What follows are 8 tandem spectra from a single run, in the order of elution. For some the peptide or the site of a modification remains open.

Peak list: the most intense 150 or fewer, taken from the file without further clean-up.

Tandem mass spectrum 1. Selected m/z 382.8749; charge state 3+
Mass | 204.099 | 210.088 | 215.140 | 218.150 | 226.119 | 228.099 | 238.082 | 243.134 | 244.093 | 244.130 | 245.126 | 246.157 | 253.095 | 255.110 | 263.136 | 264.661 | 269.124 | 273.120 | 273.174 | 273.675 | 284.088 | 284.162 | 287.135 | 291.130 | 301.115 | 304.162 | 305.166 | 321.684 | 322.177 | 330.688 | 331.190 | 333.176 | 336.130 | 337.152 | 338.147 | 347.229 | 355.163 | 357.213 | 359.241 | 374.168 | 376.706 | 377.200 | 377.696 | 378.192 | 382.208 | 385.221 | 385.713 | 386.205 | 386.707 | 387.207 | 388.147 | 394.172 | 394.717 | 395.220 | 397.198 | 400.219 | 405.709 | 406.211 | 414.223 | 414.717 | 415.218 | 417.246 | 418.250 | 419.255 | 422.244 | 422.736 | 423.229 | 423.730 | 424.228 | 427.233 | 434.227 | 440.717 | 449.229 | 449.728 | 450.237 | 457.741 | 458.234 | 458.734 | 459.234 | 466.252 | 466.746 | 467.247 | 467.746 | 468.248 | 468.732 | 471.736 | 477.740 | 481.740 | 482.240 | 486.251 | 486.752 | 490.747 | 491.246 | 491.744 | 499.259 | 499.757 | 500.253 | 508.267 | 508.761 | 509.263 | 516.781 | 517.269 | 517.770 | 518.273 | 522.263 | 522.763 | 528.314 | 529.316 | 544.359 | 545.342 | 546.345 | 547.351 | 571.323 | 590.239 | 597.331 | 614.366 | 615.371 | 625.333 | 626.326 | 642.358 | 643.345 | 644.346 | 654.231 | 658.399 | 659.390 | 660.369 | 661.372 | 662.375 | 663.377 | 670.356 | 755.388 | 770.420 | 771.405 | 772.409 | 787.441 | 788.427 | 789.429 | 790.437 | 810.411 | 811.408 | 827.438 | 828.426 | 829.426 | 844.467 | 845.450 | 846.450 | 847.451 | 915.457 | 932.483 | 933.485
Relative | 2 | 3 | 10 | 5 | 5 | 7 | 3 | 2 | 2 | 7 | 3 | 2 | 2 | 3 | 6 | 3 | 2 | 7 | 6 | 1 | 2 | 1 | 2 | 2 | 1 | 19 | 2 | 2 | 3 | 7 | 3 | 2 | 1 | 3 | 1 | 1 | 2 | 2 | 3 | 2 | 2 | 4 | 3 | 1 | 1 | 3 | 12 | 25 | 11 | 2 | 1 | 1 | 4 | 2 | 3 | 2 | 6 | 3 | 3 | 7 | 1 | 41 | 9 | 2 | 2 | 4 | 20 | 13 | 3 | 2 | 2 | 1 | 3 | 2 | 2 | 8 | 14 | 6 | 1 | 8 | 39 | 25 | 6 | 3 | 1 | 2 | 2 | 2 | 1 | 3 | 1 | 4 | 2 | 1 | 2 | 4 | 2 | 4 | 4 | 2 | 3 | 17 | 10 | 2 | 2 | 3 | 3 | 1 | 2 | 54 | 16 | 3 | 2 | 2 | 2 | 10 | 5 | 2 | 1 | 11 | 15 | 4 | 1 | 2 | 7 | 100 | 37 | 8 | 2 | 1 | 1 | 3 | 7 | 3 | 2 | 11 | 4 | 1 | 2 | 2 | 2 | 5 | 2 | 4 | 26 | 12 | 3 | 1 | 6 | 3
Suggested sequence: LTSGQN(+0.98)KIER, 99%
What each peak is: 215.140 b2, 243.134 IE internal, 244.093 QN(+0.98) internal, 244.130 N(+0.98)K internal, 255.110 SGQ-H2O internal, 264.661 y4-NH3²⁺, 273.120 SGQ internal, 273.174 y4²⁺, 273.675 y4²⁺+i, 284.162 b3-H2O, 287.135 y2-NH3, 301.115 GQN(+0.98) internal, 304.162 y2, 305.166 y2+i, 321.684 y5-H2O²⁺, 322.177 y5-NH3²⁺, 330.688 y5²⁺, 331.190 y5²⁺+i, 357.213 N(+0.98)KI internal, 374.168 TSGQ internal, 377.200 prec-NH3³⁺, 385.713 y6-H2O²⁺, 386.205 y6-NH3²⁺, 386.707 y6-NH3²⁺+i, 387.207 y6-NH3²⁺+2i, 388.147 SGQN(+0.98) internal, 394.717 y6²⁺, 395.220 y6²⁺+i, 400.219 y3-NH3, 414.223 y7-H2O²⁺, 414.717 y7-NH3²⁺, 415.218 y7-NH3²⁺+i, 417.246 y3, 418.250 y3+i, 419.255 y3+2i, 423.229 y7²⁺, 423.730 y7²⁺+i, 424.228 y7²⁺+2i, 457.741 y8-H2O²⁺, 458.234 y8-NH3²⁺, 458.734 y8-NH3²⁺+i, 459.234 y8-NH3²⁺+2i, 466.746 y8²⁺, 467.247 y8²⁺+i, 467.746 y8²⁺+2i, 468.248 y8²⁺+3i, 508.267 y9-H2O²⁺, 517.269 y9²⁺, 517.770 y9²⁺+i, 518.273 y9²⁺+2i, 528.314 y4-NH3, 529.316 y4-NH3+i, 545.342 y4, 546.345 y4+i, 547.351 y4+2i, 642.358 y5-H2O, 643.345 y5-NH3, 644.346 y5-NH3+i, 660.369 y5, 661.372 y5+i, 662.375 y5+2i, 663.377 y5+3i, 770.420 y6-H2O, 771.405 y6-NH3, 772.409 y6-NH3+i, 788.427 y6, 789.429 y6+i, 790.437 y6+2i, 827.438 y7-H2O, 828.426 y7-NH3, 829.426 y7-NH3+i, 845.450 y7, 846.450 y7+i, 847.451 y7+2i, 915.457 y8-NH3, 932.483 y8, 933.485 y8+i

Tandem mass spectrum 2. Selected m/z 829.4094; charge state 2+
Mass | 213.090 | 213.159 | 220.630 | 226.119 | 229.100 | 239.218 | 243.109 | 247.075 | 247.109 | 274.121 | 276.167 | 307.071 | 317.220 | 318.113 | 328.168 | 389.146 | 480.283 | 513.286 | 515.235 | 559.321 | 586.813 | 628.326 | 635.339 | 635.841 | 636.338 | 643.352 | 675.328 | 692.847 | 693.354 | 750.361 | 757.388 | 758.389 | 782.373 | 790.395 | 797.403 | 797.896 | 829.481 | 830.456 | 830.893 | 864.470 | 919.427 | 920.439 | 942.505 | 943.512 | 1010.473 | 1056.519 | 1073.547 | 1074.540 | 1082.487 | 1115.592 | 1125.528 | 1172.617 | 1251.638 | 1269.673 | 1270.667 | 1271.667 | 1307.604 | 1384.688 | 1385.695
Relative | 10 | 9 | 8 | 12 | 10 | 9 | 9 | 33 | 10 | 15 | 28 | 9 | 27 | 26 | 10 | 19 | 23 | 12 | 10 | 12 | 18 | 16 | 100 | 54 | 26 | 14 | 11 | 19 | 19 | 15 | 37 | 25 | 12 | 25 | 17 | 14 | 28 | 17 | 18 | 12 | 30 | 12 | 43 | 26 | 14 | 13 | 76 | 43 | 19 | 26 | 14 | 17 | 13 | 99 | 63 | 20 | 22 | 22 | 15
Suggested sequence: AAMDPVMK(+57.02)NYYGIK, 75%
What each peak is: 247.075 MD internal, 274.121 b3, 317.220 y3, 318.113 AMD internal, 328.168 PVM internal, 389.146 b4, 480.283 y4, 513.286 PVMK(+57.02) internal, 586.813 y9²⁺, 635.339 y10²⁺, 635.841 y10²⁺+i, 636.338 y10²⁺+2i, 643.352 y5, 692.847 y11²⁺, 693.354 y11²⁺+i, 757.388 y6, 758.389 y6+i, 790.395 PVMK(+57.02)NY internal, 942.505 y7, 943.512 y7+i, 1056.519 y8-NH3, 1073.547 y8, 1172.617 y9, 1269.673 y10, 1270.667 y10+i, 1271.667 y10+2i, 1384.688 y11, 1385.695 y11+i

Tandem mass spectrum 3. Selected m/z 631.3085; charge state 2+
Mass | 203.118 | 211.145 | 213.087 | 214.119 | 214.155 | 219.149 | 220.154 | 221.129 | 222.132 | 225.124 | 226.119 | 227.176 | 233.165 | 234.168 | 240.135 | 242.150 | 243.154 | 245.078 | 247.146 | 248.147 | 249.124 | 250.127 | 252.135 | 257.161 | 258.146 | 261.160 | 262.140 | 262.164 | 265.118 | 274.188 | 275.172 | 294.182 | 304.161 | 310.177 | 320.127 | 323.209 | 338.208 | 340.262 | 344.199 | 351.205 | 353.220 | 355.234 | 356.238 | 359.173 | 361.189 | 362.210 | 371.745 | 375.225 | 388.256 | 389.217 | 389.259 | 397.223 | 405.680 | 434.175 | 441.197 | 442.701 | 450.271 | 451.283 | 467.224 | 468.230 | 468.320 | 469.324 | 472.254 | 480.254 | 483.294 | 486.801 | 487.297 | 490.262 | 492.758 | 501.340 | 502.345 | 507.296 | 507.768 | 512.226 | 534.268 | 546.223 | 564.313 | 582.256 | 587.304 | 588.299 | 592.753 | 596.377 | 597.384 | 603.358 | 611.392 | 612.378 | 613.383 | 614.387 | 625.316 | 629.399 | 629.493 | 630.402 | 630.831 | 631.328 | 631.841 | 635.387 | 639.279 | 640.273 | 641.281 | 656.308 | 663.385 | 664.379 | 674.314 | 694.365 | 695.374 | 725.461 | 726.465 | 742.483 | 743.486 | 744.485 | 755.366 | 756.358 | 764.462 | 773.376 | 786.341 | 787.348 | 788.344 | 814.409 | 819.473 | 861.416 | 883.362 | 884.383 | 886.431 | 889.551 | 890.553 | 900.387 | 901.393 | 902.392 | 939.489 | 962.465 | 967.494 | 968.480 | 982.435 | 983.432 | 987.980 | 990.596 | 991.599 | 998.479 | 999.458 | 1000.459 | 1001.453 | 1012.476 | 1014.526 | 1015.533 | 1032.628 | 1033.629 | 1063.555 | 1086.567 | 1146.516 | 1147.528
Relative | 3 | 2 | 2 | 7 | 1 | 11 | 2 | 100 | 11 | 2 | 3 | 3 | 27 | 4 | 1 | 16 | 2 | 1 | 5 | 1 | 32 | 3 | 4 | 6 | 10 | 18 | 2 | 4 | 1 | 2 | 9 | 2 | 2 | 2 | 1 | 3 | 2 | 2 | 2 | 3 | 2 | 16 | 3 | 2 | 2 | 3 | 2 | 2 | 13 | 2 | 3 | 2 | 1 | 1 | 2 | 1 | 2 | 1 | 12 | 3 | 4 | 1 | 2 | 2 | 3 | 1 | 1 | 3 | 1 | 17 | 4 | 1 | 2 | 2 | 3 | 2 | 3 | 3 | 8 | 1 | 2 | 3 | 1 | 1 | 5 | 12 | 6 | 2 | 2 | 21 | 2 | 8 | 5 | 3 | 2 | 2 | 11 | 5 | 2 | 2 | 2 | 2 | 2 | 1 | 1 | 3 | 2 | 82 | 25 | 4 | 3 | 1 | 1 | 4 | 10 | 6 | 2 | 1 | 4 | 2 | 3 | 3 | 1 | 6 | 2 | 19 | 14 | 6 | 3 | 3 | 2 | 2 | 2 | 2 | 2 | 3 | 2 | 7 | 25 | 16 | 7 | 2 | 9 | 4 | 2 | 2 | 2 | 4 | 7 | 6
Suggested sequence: IFVNFGDYER selected as M+2, 99%
What each peak is: 233.165 a2, 234.168 a2+i, 261.160 b2, 262.164 b2+i, 304.161 y2, 467.224 y3, 468.230 y3+i, 582.256 y4, 639.279 y5, 786.341 y6, 787.348 y6+i, 788.344 y6+2i, 883.362 y7-NH3, 900.387 y7, 901.393 y7+i, 902.392 y7+2i, 982.435 y8-NH3, 983.432 y8-NH3+i, 999.458 y8, 1000.459 y8+i, 1146.516 y9, 1147.528 y9+i

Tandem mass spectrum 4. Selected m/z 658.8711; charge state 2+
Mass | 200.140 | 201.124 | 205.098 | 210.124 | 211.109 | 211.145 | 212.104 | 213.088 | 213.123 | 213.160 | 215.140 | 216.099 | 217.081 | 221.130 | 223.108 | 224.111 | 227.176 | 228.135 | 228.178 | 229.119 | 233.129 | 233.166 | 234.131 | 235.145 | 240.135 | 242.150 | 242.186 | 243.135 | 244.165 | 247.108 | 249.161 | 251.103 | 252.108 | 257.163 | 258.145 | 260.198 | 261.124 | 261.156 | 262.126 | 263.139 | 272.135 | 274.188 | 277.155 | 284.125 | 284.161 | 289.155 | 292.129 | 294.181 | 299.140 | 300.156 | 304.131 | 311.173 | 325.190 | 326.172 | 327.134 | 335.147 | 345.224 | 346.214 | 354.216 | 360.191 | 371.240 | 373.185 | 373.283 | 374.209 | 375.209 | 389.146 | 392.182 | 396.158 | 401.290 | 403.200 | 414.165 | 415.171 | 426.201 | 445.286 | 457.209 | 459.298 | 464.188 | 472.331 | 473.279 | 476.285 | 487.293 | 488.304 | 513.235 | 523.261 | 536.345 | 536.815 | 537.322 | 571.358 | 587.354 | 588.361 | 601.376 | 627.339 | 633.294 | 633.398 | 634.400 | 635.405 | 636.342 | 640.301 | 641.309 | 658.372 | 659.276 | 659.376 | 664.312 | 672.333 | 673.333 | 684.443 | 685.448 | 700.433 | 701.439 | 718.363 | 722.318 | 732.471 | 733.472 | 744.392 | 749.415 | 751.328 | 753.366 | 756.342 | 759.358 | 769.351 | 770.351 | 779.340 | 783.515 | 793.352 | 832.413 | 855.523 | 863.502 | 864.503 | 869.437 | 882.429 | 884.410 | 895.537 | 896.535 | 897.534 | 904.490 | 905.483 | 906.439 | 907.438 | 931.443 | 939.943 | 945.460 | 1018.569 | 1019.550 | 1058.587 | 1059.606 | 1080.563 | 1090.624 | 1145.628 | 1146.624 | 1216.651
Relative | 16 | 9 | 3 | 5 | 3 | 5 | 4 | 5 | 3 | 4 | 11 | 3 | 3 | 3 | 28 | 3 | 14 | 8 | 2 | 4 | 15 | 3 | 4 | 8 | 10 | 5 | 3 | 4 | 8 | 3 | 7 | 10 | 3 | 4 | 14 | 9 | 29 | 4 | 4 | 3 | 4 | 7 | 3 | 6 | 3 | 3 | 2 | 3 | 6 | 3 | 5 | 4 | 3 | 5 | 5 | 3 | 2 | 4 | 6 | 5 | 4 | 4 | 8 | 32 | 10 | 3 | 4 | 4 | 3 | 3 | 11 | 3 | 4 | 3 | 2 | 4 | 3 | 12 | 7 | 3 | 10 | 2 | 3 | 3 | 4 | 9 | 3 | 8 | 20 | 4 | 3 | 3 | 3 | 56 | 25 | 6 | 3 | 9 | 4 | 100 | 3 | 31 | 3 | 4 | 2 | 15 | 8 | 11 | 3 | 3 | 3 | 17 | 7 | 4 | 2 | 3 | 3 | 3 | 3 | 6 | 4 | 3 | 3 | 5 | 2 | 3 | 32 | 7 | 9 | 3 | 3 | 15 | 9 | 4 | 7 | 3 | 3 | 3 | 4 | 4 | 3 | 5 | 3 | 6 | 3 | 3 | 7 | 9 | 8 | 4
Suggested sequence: VASYYVPYIIK selected as M+1, 99%
What each peak is: 240.135 b3-H2O, 242.186 y2-H2O, 258.145 b3, 260.198 y2, 360.191 YVP internal, 373.283 y3, 374.209 PYI internal, 375.209 PYI internal+i, 396.158 SYY-H2O internal, 403.200 b4-H2O, 414.165 SYY internal, 415.171 SYY internal+i, 426.201 YYV internal, 473.279 VPYI internal, 487.293 PYII internal, 513.235 SYYV internal, 536.345 y4, 633.398 y5, 634.400 y5+i, 635.405 y5+2i, 658.372 prec²⁺, 732.471 y6, 733.472 y6+i, 895.537 y7, 896.535 y7+i, 897.534 y7+2i, 1058.587 y8, 1145.628 y9, 1146.624 y9+i, 1216.651 y10

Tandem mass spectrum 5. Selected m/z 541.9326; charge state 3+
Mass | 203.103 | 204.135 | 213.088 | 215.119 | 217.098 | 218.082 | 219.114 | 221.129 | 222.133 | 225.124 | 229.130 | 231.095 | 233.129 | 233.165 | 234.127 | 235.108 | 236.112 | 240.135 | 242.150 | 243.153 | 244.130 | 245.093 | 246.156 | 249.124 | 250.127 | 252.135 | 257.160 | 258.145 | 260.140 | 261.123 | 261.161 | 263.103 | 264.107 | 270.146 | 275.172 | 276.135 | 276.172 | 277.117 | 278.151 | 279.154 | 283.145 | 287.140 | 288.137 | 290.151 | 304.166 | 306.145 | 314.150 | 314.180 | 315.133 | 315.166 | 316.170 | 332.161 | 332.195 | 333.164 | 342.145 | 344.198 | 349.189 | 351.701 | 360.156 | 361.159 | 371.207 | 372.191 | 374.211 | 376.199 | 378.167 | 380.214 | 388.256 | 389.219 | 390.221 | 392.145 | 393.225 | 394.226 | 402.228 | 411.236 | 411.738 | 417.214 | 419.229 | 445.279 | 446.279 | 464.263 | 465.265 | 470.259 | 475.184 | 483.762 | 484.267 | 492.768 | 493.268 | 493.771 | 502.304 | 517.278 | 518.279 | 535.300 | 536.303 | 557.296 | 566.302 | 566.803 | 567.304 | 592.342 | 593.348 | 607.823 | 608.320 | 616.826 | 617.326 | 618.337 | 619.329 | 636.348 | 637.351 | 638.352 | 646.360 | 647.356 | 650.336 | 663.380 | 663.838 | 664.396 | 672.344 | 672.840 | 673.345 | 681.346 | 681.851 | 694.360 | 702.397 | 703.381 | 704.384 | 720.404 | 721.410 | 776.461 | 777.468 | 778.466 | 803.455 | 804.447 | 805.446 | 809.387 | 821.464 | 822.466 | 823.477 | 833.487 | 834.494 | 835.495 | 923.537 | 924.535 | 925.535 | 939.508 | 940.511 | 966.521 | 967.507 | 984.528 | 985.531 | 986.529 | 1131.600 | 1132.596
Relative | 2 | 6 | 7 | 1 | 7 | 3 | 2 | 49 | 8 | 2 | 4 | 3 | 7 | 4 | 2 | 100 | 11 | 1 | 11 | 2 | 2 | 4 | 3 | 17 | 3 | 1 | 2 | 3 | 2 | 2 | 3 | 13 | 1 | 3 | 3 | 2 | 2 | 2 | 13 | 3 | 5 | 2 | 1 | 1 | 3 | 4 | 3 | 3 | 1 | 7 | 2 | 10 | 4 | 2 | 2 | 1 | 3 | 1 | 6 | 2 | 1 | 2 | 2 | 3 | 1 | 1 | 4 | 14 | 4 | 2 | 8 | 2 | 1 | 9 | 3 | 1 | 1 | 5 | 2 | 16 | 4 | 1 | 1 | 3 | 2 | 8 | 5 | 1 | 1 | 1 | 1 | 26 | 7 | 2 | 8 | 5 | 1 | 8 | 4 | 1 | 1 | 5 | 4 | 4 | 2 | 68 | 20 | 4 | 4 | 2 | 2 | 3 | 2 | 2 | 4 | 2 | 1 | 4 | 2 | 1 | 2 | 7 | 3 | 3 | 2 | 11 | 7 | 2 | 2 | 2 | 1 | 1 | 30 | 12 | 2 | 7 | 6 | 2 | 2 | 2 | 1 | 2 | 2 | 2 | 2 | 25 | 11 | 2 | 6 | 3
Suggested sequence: DFETFYK(+57.02)TAAFAR, 90%
What each peak is: 219.114 AF internal, 221.129 TF-CO internal, 222.133 TF-CO internal+i, 229.130 y2-NH3, 235.108 a2, 236.112 a2+i, 244.130 TAA internal, 245.093 b2-H2O, 246.156 y2, 249.124 TF internal, 250.127 TF internal+i, 263.103 b2, 264.107 b2+i, 277.117 FE internal, 290.151 AAF internal, 349.189 YK(+57.02) internal, 360.156 FET-H2O internal, 361.159 FET-H2O internal+i, 376.199 y3-NH3, 378.167 FET internal, 392.145 b3, 393.225 y3, 394.226 y3+i, 402.228 y7-H2O²⁺, 411.236 y7²⁺, 411.738 y7²⁺+i, 464.263 y4, 465.265 y4+i, 475.184 b4-H2O, 483.762 y8-H2O²⁺, 484.267 y8-H2O²⁺+i, 492.768 y8²⁺, 493.268 y8²⁺+i, 493.771 y8²⁺+2i, 535.300 y5, 536.303 y5+i, 557.296 y9-H2O²⁺, 566.302 y9²⁺, 566.803 y9²⁺+i, 567.304 y9²⁺+2i, 607.823 y10-H2O²⁺, 608.320 y10-H2O²⁺+i, 616.826 y10²⁺, 617.326 y10²⁺+i, 636.348 y6, 637.351 y6+i, 638.352 y6+2i, 672.344 y11-H2O²⁺, 672.840 y11-H2O²⁺+i, 673.345 y11-H2O²⁺+2i, 681.346 y11²⁺, 681.851 y11²⁺+i, 803.455 y7-H2O, 821.464 y7, 822.466 y7+i, 823.477 y7+2i, 966.521 y8-H2O, 967.507 y8-NH3, 984.528 y8, 985.531 y8+i, 986.529 y8+2i, 1131.600 y9, 1132.596 y9+i

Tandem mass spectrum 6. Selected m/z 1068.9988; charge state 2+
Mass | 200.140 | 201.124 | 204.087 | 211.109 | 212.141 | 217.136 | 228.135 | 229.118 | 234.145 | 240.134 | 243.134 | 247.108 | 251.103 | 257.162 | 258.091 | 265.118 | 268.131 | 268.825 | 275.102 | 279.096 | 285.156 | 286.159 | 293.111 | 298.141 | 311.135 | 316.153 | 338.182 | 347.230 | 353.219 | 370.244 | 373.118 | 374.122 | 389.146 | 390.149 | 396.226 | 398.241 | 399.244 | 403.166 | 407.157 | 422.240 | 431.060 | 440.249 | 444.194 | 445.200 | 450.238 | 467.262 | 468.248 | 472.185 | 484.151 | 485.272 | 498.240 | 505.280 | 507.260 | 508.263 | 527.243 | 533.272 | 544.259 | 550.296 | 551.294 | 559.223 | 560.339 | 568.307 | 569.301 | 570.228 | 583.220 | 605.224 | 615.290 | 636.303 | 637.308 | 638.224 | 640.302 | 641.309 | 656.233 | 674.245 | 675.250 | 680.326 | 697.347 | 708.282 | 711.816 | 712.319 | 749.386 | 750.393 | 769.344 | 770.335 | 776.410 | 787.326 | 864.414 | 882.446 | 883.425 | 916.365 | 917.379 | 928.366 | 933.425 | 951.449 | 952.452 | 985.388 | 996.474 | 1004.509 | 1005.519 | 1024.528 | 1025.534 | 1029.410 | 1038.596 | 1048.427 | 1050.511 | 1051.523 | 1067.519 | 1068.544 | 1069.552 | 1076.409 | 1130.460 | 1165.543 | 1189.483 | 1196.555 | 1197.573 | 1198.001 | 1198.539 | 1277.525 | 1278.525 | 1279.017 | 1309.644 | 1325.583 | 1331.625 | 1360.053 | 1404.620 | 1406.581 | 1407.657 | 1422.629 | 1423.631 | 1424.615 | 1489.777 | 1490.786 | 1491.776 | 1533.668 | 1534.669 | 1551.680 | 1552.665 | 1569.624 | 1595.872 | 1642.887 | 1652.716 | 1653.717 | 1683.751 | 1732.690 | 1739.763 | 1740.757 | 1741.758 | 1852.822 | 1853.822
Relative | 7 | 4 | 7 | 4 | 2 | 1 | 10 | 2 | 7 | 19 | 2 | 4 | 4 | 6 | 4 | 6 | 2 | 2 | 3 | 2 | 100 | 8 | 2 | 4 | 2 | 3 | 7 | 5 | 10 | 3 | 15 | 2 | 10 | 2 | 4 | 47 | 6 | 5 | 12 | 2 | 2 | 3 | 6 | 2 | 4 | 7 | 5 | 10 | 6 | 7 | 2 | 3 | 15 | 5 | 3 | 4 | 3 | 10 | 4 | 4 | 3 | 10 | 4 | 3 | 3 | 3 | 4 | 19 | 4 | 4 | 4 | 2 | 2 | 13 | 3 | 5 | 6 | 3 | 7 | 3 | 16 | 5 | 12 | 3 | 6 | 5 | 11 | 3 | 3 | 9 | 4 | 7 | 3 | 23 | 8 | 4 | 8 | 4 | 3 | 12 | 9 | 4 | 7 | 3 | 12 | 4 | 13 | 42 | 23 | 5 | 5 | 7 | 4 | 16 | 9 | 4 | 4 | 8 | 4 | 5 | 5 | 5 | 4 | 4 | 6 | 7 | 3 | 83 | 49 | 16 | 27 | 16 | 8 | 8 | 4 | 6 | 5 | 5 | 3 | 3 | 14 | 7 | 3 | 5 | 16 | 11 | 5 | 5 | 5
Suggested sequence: (+57.02)-LNLSTEPC(+57.02)DVSDIEC(+57.02)ISK, 70%
What each peak is: 200.140 NL-CO internal, 201.124 LS internal, 228.135 NL internal, 229.118 DI internal, 234.145 y2, 243.134 IE internal, 257.162 a2, 258.091 PC(+57.02) internal, 268.131 b2-NH3, 285.156 b2, 286.159 b2+i, 298.141 SDI-H2O internal, 316.153 SDI internal, 347.230 y3, 370.244 a3, 373.118 PC(+57.02)D internal, 374.122 PC(+57.02)D internal+i, 398.241 b3, 399.244 b3+i, 403.166 IEC(+57.02) internal, 467.262 b4-H2O, 468.248 b4-NH3, 472.185 PC(+57.02)DV internal, 485.272 b4, 507.260 y4, 508.263 y4+i, 559.223 PC(+57.02)DVS internal, 568.307 b5-H2O, 569.301 b5-NH3, 636.303 y5, 637.308 y5+i, 674.245 PC(+57.02)DVSD internal, 675.250 PC(+57.02)DVSD internal+i, 697.347 b6-H2O, 711.816 y12²⁺, 712.319 y12²⁺+i, 749.386 y6, 750.393 y6+i, 864.414 y7, 933.425 y8-H2O, 951.449 y8, 952.452 y8+i, 1050.511 y9, 1051.523 y9+i, 1165.543 y10, 1325.583 y11, 1404.620 y12-H2O, 1422.629 y12, 1423.631 y12+i, 1533.668 y13-H2O, 1534.669 y13-H2O+i, 1551.680 y13, 1652.716 y14, 1653.717 y14+i, 1739.763 y15, 1740.757 y15+i, 1741.758 y15+2i, 1852.822 y16, 1853.822 y16+i

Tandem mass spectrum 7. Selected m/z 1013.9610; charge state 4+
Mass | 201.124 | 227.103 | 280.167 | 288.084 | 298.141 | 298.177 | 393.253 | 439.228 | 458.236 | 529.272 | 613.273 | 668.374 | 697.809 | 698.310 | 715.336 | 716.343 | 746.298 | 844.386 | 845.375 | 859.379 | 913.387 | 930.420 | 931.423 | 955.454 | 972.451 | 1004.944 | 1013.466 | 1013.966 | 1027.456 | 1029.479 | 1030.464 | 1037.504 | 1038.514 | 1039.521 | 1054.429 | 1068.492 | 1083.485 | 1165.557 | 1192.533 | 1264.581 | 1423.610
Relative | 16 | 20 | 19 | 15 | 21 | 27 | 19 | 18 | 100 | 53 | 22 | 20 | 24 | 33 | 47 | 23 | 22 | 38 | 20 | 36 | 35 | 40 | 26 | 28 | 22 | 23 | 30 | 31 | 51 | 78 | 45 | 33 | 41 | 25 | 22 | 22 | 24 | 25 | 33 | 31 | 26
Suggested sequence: NVESSDNIAPVSLADADGELPEAANFC(+57.02)AYGQEGEAPGER selected as M+3, 90%
What each peak is: 201.124 SL internal, 227.103 PE internal, 298.141 PEA internal, 458.236 y4, 529.272 y5, 698.310 y7-NH3, 715.336 y7, 716.343 y7+i, 746.298 b7, 844.386 y8, 859.379 b8, 913.387 b9-NH3, 930.420 b9, 931.423 b9+i, 972.451 y9, 1027.456 b10, 1029.479 y10, 1083.485 y20²⁺, 1192.533 y11, 1423.610 y13

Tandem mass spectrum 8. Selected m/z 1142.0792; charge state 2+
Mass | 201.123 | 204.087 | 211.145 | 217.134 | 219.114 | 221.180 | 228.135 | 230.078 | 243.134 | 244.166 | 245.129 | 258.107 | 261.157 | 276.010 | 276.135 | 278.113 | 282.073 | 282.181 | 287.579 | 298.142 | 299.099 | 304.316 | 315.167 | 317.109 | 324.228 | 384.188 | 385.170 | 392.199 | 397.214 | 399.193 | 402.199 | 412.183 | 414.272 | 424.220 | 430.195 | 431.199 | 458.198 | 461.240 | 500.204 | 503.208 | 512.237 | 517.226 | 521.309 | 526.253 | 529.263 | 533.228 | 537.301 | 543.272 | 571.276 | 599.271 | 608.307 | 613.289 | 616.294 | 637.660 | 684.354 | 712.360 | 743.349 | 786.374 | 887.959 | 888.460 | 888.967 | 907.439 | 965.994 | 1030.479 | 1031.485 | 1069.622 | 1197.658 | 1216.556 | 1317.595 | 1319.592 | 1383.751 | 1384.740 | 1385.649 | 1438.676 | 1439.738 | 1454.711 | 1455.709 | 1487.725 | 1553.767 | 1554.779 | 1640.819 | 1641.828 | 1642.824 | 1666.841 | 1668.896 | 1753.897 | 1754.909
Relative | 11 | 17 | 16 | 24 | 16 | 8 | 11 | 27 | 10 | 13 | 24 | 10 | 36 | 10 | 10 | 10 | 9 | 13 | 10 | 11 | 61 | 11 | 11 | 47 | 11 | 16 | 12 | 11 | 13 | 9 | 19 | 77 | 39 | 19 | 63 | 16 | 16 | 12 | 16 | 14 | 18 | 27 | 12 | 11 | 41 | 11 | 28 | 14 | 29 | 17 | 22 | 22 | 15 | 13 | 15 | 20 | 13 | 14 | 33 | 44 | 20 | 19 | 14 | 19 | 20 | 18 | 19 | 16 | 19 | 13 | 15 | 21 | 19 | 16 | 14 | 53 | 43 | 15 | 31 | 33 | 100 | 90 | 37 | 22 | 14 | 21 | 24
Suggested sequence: DNSLVLPILTADSTAYSYNPK selected as M+1, 90%
What each peak is: 230.078 b2, 244.166 y2, 299.099 b3-H2O, 315.167 NSL internal, 317.109 b3, 324.228 LPI internal, 402.199 a4, 412.183 b4-H2O, 430.195 b4, 431.199 b4+i, 512.237 b5-NH3, 529.263 b5, 608.307 y5, 1030.479 y9, 1031.485 y9+i, 1216.556 y11, 1317.595 y12, 1640.819 y15, 1641.828 y15+i, 1642.824 y15+2i, 1753.897 y16, 1754.909 y16+i

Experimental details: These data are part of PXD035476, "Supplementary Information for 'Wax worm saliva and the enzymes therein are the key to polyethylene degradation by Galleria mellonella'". The sample originates from Galleria mellonella. Saliva diluted in Tris-Cl/NaCl/DTT/glycerol buffer; tryptic peptides separated on Easy-nLC 1000 with PepMap C18 (15 cm), 60 min gradient; Q Exactive HF, data-dependent top-15 HCD, positive mode; Sequest/Proteome Discoverer search. Digest: trypsin. Instrument of acquisition: Q Exactive HF.